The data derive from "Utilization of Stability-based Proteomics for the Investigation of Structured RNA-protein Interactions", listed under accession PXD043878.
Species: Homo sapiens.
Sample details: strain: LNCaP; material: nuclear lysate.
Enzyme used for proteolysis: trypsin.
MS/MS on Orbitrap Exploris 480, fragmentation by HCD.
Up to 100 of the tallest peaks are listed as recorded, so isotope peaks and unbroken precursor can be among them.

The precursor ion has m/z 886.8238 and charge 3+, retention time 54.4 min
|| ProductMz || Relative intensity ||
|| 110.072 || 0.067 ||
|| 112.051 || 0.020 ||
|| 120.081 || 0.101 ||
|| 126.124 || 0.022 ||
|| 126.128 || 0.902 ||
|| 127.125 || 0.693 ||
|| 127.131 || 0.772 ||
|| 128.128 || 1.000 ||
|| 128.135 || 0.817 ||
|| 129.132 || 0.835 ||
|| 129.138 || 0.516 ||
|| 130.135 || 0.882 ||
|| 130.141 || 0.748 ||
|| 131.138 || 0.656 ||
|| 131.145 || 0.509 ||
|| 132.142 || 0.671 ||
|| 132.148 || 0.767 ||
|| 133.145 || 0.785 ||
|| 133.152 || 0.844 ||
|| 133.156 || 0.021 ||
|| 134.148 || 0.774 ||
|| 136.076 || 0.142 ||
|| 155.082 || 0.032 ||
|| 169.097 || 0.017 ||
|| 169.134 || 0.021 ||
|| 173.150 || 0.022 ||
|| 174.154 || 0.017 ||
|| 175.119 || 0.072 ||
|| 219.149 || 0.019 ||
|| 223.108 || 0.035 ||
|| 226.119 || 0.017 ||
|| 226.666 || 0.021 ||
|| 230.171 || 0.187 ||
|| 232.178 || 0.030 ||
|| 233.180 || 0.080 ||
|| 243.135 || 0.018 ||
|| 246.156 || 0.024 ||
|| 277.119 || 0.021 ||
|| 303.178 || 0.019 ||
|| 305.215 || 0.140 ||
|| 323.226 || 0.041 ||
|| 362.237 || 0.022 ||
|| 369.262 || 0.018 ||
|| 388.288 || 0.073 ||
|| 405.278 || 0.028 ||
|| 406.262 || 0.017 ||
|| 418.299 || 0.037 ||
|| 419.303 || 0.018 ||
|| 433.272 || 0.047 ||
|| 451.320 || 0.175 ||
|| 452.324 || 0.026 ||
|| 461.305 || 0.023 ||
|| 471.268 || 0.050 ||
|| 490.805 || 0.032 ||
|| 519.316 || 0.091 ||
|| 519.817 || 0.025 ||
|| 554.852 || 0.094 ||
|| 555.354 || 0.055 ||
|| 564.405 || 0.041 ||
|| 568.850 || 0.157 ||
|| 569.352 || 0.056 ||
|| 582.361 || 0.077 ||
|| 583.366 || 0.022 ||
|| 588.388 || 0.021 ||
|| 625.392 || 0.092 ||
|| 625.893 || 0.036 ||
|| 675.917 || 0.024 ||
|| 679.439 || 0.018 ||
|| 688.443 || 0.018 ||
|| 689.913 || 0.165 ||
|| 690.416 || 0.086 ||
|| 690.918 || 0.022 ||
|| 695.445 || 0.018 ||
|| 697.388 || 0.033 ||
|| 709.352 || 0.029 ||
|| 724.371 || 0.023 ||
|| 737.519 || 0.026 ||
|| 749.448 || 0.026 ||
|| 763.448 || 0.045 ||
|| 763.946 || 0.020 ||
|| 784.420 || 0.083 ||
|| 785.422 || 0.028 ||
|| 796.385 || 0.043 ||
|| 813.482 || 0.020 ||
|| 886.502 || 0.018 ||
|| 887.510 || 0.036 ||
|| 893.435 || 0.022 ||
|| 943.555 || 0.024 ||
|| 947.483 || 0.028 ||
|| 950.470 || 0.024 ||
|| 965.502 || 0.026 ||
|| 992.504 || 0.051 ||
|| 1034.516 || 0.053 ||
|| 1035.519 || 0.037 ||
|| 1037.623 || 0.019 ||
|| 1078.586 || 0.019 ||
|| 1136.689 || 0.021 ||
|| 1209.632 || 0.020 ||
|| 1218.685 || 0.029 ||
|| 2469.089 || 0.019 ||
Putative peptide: [TMTpro]-K[TMTpro]NEGVIEFVSYSDMK[TMTpro], 99%
PTMs: a TMTpro tag on the N-terminus, a TMTpro tag on K1 and a TMTpro tag on K15
Elemental formula: C101[13C]21H195N21[15N]6O35S
Theoretical neutral mass: 2657.4556 Da
Precursor mass error: -2.3 ppm
Backbone bonds with an ion: 13 of 14
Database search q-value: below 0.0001
Protein: Serine/arginine-rich splicing factor 4 (SRSF4, Q08170)
Protein positions: 140-154
Taxon: Homo sapiens
Measured neutral mass: 2657.450 Da
Fragment matches: y1 (451.320), y2 (582.361), y3 (697.388), y4 (784.420), y5 (947.483), y6 (1034.516), b1 (737.519), b1(2+) (369.262), b3(2+) (490.805), b4 (1037.623), b4(2+) (519.316), b5 (1136.689), b5(2+) (568.850), b6(2+) (625.392), b7(2+) (689.913), b8(2+) (763.448), imm F (120.081), imm Y (136.076), cleaved tag (305.215), tag reporter (126.124), tag reporter (126.128), tag reporter (127.125), tag reporter (127.131), tag reporter (128.128), tag reporter (128.135), tag reporter (129.132), tag reporter (129.138), tag reporter (130.135), tag reporter (130.141), tag reporter (131.138), tag reporter (131.145), tag reporter (132.142), tag reporter (132.148), tag reporter (133.145), tag reporter (133.152), tag reporter (133.156), tag reporter (134.148), y1 13C (452.324), b4(2+) 13C (519.817), b5(2+) 13C (569.352), y2 13C (583.366), b6(2+) 13C (625.893), b7(2+) 13C (690.416), b7(2+) 13C2 (690.918), b8(2+) 13C (763.946), y4 13C (785.422), y6 13C (1035.519)